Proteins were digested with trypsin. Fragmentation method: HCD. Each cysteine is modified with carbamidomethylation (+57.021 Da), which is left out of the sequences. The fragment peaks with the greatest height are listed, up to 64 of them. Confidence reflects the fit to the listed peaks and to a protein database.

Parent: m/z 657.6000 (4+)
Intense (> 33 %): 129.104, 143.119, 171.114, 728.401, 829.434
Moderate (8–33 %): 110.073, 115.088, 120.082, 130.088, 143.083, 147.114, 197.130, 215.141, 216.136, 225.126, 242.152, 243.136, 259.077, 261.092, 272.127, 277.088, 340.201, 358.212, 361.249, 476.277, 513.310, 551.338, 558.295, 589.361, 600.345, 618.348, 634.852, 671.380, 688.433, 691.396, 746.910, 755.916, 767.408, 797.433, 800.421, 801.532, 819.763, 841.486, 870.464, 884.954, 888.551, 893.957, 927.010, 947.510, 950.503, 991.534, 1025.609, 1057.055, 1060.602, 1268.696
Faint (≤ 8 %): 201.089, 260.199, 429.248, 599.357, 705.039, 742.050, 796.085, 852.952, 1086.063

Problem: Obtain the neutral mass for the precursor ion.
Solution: A neutral mass of 2626.371 Da follows from (m/z − 1.00728) × 4.

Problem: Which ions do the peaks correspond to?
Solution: y1 = 147.11, y2 = 260.20, y3 = 361.25, y4 = 476.28, y5 = 589.36, y6 = 688.43, y8 = 888.55, y9 = 1025.61, y9++ = 513.31, y11 = 1268.70, y11++ = 634.85, y12++ = 691.40, y13++ = 755.92, y14++ = 829.43, y15++ = 893.96, y16++ = 950.50, y19++ = 1086.06, y21+++ = 796.09, y22+++ = 819.76, b2 = 171.11, b3 = 242.15, b7 = 599.36, b8 = 728.40, b9 = 841.49, y1-H2O = 129.10, y1-NH3 = 130.09, y13-H2O++ = 746.91, y14-CH4SO++ = 797.43, y15-H2O++ = 884.95, a2 = 143.12, int(AA-CO) = 115.09, int(AA) = 143.08, int(TL-H2O) = 197.13, int(AE) = 201.09, int(TL) = 215.14, int(SK) = 216.14, int(EL-H2O) = 225.13, int(EL) = 243.14, int(EM[+15.9949]-H2O) = 259.08, int(AAE) = 272.13, int(EM[+15.9949]) = 277.09, int(ASKA) = 358.21, immonium H = 110.07

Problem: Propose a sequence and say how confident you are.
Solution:
  GLASKAAELEM[+15.9949]ELNEHSLVIDTLK (99%)

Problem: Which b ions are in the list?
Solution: b2, b3, b7, b8 and b9.

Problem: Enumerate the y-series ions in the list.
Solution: y1, y2, y3, y4, y5, y6, y8, y9, y11, y12, y13, y14, y15, y16, y19, y21 and y22.

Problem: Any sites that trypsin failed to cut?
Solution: Cleavage did not occur after K5; the total is 1.

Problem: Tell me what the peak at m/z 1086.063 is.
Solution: Identity of m/z 1086.063: y19++ - the last 19 residues (AAELEMELNEHSLVIDTLK), charge 2+.